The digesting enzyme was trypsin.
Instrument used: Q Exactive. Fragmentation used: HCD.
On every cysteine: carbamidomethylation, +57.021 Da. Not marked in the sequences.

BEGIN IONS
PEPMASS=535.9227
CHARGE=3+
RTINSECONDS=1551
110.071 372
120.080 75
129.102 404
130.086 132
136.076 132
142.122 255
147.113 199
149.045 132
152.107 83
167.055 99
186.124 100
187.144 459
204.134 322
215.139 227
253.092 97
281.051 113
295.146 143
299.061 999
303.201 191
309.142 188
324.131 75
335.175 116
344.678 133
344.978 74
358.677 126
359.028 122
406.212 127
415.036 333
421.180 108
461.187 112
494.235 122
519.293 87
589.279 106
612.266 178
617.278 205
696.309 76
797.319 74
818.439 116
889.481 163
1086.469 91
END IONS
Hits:
  ITPAHDFNDYEVGK (0.90)
Mods: none
Elemental formula: C72H104N18O24
Mass error: -0.5 ppm
Matched intensity: 44%
Backbone bonds with an ion: 6 of 13
Measured neutral mass: 1604.746 Da
Assignments: y1 = 147.11, y2 = 204.13, y3 = 303.20, y3++ = 152.11, y9 = 1086.47, y10++ = 612.27, y12++ = 696.31, b2 = 215.14, y1-H2O = 129.10, y1-NH3 = 130.09, y2-H2O = 186.12, a2 = 187.14, int AHD = 324.13, int PAHD = 421.18, imm. H = 110.07, imm. F = 120.08, imm. Y = 136.08